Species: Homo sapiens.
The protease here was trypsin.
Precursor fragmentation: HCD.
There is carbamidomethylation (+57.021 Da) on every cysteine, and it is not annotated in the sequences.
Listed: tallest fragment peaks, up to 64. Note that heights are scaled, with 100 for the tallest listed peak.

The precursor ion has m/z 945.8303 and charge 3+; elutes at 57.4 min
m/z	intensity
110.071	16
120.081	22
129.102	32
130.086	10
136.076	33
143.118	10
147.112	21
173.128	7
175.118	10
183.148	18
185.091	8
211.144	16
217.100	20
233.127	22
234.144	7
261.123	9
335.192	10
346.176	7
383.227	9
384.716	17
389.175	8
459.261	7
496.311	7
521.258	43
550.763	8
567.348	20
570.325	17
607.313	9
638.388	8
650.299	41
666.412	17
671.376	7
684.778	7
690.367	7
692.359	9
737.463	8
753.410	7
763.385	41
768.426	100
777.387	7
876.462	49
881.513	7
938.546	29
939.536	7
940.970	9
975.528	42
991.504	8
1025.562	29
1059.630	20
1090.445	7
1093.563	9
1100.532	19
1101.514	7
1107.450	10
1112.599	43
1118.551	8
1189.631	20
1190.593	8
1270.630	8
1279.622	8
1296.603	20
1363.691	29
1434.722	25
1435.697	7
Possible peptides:
1. AVPITAIAGEDYSIASSDVVLLEGETSK (probable, 90%)
Explained intensity: 43%; Cleavages seen: 13 of 27; Source protein: Adhesion G-protein coupled receptor V1 (ADGRV1, Q8WXG9); Taxon: Homo sapiens; Measured neutral mass: 2834.469 Da
Matched peaks: y1+ +K = 147.112 | y2+ +S = 234.144 | y3+ +T = 335.192 | y5+ +GE = 521.258 | y6+ +E = 650.299 | y7+ +L = 763.385 | y8+ +L = 876.462 | y9+ +V = 975.528 | y11+ +DV = 1189.631 | y13+ +SS = 1363.691 | y14+ +A = 1434.722 | b7+ = 666.412 | b8+ +A = 737.463 | y1-H2O+ = 129.102 | y1-NH3+ = 130.086 | b13-H2O+ = 1270.630 | a2+ = 143.118 | int. PITA = 383.227 | int. PITAI = 496.311 | int. PITAIA = 567.348 | imm(Y) = 136.076